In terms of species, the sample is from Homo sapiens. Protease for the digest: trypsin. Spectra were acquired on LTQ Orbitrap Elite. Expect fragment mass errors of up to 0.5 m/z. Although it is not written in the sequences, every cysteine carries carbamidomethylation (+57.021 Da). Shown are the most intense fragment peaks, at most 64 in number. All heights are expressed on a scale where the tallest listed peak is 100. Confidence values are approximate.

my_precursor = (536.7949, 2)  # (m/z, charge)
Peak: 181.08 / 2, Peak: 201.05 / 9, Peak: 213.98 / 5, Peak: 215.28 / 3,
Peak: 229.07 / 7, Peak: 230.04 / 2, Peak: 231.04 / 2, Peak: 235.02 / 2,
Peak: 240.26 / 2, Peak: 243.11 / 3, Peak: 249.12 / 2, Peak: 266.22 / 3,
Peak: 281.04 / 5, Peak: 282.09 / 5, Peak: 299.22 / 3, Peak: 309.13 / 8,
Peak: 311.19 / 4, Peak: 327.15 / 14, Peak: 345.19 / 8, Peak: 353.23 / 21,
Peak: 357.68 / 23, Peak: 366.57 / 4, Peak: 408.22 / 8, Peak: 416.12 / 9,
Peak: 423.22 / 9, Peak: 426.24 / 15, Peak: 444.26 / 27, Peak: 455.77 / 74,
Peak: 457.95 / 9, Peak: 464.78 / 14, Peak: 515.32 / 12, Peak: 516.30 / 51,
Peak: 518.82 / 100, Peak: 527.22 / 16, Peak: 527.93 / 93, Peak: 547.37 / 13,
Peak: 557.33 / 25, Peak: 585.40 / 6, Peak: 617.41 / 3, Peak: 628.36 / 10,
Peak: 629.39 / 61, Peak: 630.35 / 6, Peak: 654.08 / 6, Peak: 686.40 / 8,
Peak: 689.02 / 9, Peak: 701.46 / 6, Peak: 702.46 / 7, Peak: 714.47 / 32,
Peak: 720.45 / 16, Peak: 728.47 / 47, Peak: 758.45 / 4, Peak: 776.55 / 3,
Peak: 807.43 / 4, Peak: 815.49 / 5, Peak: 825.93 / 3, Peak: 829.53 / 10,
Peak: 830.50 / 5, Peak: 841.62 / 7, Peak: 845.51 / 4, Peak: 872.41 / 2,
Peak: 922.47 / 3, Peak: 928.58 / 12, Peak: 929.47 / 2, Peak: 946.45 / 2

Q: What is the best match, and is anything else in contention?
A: GSSLVLYSDK(+4.03), 0.99

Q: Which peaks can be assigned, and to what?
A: {"prec-18^2": 527.93, "y8-18^2": 455.77, "y5": 629.39, "y4": 516.30, "y6": 728.47, "b5": 444.26, "b6": 557.33, "y3": 353.23, "b7": 720.45, "b5-18": 426.24, "y8^2": 464.78, "b4-18": 327.15, "y8": 928.58, "b4": 345.19, "y7": 841.62, "b7-18": 702.46, "y5+i": 630.35, "b8": 807.43, "b9": 922.47, "y2": 266.22, "y8+i": 929.47}

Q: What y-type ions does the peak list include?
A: y2, y3, y4, y5, y6, y7 and y8.

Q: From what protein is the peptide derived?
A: Sphingosine-1-phosphate lyase 1 (SGPL1, O95470), residues 360 to 369.

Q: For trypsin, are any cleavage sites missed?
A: There are none.

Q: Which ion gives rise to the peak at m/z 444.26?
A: m/z 444.26 is labelled b5, which refers to the first 5 residues (GSSLV), charge 1+.